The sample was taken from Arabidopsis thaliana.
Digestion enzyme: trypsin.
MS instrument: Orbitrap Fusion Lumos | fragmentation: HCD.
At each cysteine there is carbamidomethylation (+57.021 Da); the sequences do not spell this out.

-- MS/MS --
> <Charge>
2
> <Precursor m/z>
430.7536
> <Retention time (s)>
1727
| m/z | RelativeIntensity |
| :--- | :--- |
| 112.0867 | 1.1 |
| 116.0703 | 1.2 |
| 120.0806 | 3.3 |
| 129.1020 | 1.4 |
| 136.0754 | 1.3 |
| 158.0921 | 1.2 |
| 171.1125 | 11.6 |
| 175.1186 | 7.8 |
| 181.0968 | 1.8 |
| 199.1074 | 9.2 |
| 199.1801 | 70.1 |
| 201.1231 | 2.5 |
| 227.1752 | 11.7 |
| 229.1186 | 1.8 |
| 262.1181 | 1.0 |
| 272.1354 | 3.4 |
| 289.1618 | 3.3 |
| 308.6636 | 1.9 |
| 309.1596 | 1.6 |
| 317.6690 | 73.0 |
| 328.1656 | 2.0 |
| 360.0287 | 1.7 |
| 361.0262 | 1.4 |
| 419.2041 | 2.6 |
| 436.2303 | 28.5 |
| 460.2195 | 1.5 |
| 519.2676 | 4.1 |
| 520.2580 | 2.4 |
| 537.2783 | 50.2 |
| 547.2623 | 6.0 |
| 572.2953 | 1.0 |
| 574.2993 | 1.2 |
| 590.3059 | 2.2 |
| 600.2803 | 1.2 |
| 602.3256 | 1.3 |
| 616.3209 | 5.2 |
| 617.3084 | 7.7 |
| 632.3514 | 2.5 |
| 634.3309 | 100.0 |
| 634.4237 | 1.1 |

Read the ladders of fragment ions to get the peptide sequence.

The precursor at m/z 430.7536, charge 2+, has a neutral mass of 859.493 Da.

From the C-terminus, the y series, with water plus one proton (19.018) as its origin:
y1 175.1186: +156.1008 = R
y2 289.1618: +114.0432 = N
y3 436.2303: +147.0685 = F
y4 537.2783: +101.0480 = T
y5 634.3309: +97.0526 = P
The last y ion falls 226.17 short of MH+, which corresponds to possibly L/I + L/I

So far the sequence reads [226.17 Da]PTFNR, with masses in place of the unread parts.

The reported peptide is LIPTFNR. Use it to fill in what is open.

The gap of 226.17 is LI, calculated 226.168.
The whole peptide comes to 859.492 Da, against 859.493 measured.

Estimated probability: 99%
Assigned peaks:
m/z 112.0867: R-17 immonium
m/z 120.0806: F immonium
m/z 158.0921: y1-17
m/z 171.1125: internal-PT-28
m/z 175.1186: y1
m/z 181.0968: internal-PT-18
m/z 199.1074: internal-PT
m/z 199.1801: a2
m/z 227.1752: b2
m/z 262.1181: internal-FN
m/z 272.1354: y2-17
m/z 289.1618: y2
m/z 308.6636: y5-18^2+
m/z 309.1596: y5-17^2+
m/z 317.6690: y5^2+
m/z 419.2041: y3-17
m/z 436.2303: y3
m/z 460.2195: internal-PTFN
m/z 519.2676: y4-18
m/z 537.2783: y4
m/z 616.3209: y5-18
m/z 617.3084: y5-17
m/z 634.3309: y5